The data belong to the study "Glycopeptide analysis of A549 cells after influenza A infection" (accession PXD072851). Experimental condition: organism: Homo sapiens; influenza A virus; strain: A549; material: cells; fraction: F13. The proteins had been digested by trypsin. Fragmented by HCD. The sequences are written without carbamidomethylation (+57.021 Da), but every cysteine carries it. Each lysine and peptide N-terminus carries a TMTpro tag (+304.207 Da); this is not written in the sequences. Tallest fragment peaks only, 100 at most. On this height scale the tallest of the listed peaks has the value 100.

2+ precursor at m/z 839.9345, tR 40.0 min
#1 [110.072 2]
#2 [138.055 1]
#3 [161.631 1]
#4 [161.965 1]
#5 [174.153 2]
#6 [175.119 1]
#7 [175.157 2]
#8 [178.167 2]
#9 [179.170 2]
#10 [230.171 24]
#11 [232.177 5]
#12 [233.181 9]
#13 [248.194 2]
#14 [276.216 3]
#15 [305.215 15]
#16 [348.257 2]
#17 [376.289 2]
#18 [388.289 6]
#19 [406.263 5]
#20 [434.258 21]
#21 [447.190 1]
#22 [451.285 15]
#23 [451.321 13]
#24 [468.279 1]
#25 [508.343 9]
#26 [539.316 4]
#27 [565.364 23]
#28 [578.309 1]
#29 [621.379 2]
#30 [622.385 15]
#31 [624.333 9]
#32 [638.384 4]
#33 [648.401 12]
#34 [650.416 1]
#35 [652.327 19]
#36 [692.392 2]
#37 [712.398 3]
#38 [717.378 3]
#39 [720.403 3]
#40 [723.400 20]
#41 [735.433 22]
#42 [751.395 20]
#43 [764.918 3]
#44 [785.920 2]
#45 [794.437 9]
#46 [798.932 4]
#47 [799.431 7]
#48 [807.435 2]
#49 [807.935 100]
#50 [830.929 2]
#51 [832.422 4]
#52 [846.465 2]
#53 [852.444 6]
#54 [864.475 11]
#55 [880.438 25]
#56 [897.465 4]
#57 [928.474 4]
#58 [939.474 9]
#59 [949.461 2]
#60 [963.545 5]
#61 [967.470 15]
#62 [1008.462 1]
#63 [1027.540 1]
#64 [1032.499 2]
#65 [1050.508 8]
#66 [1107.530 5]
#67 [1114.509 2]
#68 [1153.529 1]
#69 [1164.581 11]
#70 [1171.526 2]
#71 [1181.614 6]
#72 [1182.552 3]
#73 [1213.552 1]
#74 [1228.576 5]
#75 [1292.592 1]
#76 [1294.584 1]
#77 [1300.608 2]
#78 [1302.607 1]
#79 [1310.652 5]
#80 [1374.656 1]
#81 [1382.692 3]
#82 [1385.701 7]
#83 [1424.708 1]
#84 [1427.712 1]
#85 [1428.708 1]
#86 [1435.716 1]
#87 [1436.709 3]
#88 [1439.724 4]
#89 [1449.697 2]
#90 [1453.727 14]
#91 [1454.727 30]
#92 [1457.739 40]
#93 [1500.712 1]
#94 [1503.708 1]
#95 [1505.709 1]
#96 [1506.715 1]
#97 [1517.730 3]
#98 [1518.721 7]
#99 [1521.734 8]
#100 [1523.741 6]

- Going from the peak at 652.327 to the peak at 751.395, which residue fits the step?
  The residue mass of valine (V) is 99.068, which matches the gap of 99.068.

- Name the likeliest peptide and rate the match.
  EW[Dioxidation]VESM[Oxidation]GGK
Assignment confidence: fairly high, 90%

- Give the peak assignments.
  {"807.935": "prec-CH4SO 2+", "880.438": "b4", "565.364": "y3", "735.433": "y5-CH4SO", "434.258": "b1", "751.395": "b3", "723.400": "a3", "652.327": "b2", "305.215": "whole tag", "967.470": "b5", "451.321": "y1", "648.401": "y4-CH4SO", "864.475": "y6-CH4SO", "624.333": "a2", "939.474": "a5", "508.343": "y2", "1050.508": "b6-CH4SO", "799.431": "y5", "852.444": "a4", "1181.614": "y8-CH4SO", "406.263": "a1", "1107.530": "b7-CH4SO", "1228.576": "y8-NH3", "963.545": "y7-CH4SO", "928.474": "y6", "712.398": "y4", "949.461": "b5-H2O", "1114.509": "b6", "830.929": "prec-H2O 2+", "1171.526": "b7", "447.190": "internal W[Dioxidation]VE", "1027.540": "y7"}

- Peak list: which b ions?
  b1, b2, b3, b4, b5, b6 and b7.

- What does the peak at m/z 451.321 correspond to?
  Ion y1 is the peak at m/z 451.321: the last residue (K), charge 1+.

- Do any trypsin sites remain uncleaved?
  No missed sites.